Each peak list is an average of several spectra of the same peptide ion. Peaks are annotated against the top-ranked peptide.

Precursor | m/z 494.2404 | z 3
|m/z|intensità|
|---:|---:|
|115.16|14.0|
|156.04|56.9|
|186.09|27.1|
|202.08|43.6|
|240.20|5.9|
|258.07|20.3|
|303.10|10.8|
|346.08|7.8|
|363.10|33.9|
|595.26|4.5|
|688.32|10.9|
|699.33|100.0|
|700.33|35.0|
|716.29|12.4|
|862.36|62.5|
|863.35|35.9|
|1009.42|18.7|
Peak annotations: b2²⁺ 115.16, a3 258.07, y6 699.33, y6 isotope 700.33, y7 862.36, y7 isotope 863.35, y8 1009.42
Peptide: DIGADFYTSNLHK
Confidence in the match: probable, 90%
Modified residues: none
Residues whose order the peaks leave open: D1-I2, G3-D5, T8-K13

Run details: Organism: Zea mays. The fragments were produced by HCD. MS2 resolution: low (0.5 m/z tolerance).